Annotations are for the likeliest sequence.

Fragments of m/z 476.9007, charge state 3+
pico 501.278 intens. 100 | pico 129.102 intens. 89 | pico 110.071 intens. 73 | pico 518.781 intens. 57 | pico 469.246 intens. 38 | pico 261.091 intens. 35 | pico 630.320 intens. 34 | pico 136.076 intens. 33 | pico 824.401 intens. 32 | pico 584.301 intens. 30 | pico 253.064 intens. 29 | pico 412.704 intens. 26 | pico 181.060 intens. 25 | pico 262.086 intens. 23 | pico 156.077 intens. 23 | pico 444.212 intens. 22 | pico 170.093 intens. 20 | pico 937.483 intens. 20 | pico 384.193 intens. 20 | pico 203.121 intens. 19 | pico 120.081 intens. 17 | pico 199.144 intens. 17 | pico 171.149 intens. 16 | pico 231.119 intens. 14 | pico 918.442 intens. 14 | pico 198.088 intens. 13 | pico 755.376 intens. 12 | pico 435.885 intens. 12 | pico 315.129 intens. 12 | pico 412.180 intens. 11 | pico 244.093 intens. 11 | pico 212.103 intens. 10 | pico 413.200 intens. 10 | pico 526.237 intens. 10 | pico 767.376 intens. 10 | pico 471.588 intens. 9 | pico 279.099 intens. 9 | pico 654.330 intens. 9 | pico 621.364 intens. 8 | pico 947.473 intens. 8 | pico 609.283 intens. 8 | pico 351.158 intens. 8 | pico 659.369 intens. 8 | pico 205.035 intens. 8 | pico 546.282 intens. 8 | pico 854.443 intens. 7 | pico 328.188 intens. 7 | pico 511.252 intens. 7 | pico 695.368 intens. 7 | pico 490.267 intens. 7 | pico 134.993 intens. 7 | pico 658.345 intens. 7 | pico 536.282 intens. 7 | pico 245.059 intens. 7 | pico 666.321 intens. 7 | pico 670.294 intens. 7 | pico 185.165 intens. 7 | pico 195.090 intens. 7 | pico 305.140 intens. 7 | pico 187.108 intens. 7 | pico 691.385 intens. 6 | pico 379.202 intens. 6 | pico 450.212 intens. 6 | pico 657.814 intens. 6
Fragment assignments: 379.202 -> y3 +MTK; 526.237 -> y4 +M[+15.9949]; 654.330 -> y5 +K; 755.376 -> y6 +T; 918.442 -> y7 +Y; 666.321 -> y11(2+); 212.103 -> b2 +PN; 412.180 -> b4 +EA; 511.252 -> b5 +V; 129.102 -> y1-H2O; 691.385 -> y6-CH4SO; 854.443 -> y7-CH4SO; 657.814 -> y11-NH3(2+); 136.076 -> Y immonium
Best match: PNEAVYTKM[+15.9949]MTK 80%; alternatively PNEAVYTKMM[+15.9949]TK 10%
From protein: Glucose-6-phosphate 1-dehydrogenase (G6PD, P11413) | Position in protein: 396-407 | Observed mass: 1427.680 Da
Likely interfering peptide: NM[+15.9949]MVLGHEPRQT/3 at m/z 476.89, with 262.086 -> b2; 501.278 -> y4; 630.320 -> y5; 767.376 -> y6; 824.401 -> y7; 937.483 -> y8

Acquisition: Species listed for the study: Escherichia coli and Homo sapiens. No protease was used to prepare these peptides. Run on Orbitrap Exploris 480, fragmented with HCD.